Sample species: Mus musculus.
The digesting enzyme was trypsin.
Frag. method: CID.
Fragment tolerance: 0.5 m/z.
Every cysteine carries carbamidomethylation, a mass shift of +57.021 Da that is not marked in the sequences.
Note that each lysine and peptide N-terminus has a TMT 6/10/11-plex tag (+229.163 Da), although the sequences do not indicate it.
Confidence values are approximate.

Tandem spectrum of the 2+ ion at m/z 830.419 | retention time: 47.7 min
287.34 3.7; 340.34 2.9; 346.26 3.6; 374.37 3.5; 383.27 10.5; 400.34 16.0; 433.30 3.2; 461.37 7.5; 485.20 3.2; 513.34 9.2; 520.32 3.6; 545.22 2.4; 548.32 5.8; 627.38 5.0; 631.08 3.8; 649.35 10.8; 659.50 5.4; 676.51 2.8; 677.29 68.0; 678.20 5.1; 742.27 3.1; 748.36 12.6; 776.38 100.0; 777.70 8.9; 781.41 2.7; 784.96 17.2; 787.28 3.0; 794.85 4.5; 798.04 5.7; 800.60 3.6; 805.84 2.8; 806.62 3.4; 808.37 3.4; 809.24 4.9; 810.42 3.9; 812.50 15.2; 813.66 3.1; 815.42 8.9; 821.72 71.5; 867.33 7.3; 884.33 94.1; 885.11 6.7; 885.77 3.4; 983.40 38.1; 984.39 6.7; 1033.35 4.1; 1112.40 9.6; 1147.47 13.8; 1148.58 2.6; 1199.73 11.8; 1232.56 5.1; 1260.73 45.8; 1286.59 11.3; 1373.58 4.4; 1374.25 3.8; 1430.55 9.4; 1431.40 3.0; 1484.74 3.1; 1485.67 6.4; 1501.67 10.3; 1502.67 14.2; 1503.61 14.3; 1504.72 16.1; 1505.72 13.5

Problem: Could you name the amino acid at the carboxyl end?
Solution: R (arginine).

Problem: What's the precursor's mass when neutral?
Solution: Take the m/z, subtract 1.00728, multiply what remains by 2, and you get 1658.823 Da.

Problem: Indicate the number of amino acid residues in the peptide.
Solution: 13 residues long.

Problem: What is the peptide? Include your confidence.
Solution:
1. GSSSEVPCNLPQR (99%)

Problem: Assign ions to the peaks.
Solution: b6 (776.38), y7 (884.33), precursor-18(2+) (821.72), b5 (677.29), b10 (1260.73), y8 (983.40), y3 (400.34), b9 (1147.47), a6 (748.36), y10 (1199.73), y11 (1286.59), a5 (649.35), y3-17 (383.27), y9 (1112.40), y4 (513.34), b3 (461.37), y7-17 (867.33), y8 13C (984.39), b12 (1485.67), b4 (548.32), b5 13C (678.20), a10 (1232.56), y5 (627.38), y12 (1373.58), b8 (1033.35), b1 (287.34), a2 (346.26), a4 (520.32), b2 (374.37), a3 (433.30), y6 (787.28), b9 13C (1148.58)

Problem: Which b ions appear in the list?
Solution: b1, b2, b3, b4, b5, b6, b8, b9, b10 and b12.

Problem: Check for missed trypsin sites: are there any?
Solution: No, none.

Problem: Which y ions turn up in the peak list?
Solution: y3, y4, y5, y6, y7, y8, y9, y10, y11 and y12.